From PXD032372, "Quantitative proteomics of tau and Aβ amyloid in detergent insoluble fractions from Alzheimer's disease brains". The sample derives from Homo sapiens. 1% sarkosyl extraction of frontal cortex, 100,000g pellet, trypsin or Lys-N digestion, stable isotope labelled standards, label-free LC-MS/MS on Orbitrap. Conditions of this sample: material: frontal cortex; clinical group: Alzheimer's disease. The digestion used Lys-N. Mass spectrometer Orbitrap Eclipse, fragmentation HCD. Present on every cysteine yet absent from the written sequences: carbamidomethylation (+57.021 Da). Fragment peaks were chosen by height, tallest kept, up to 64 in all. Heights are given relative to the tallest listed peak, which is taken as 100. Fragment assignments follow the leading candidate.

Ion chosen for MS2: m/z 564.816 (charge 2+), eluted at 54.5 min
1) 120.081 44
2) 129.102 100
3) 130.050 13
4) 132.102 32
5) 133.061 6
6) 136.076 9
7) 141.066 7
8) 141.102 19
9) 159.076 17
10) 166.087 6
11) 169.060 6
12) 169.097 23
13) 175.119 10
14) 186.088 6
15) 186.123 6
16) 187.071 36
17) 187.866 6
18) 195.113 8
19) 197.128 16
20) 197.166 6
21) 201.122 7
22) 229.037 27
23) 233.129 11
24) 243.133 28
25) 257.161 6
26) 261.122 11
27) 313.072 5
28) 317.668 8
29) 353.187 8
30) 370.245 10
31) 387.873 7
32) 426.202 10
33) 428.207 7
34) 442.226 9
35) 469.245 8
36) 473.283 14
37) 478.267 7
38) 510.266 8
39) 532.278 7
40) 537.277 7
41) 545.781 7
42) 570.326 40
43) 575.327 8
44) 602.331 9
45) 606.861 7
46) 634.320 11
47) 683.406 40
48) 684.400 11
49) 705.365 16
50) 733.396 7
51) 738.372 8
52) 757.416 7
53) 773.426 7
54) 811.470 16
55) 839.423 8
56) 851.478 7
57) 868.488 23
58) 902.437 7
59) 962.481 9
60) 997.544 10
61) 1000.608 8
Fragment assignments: y1 +L = 132.10, b2 +KQ = 257.16, b3 +I = 370.25, b5 +EA = 570.33, b6 +L = 683.41, b7 +Q = 811.47, b8 +G = 868.49, b9 +E = 997.54, y2-H2O = 243.13, y4-H2O = 428.21
Proposed sequence: KQIEALQGEL
Conf.: high
Not ruled out: n/a
Modifications: none | Matched intensity: 25% | Bond coverage: 7 of 9 | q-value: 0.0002 | Protein: Early endosome antigen 1 (EEA1, Q15075) | Position in protein: 973-982 | Measured neutral mass: 1127.617 Da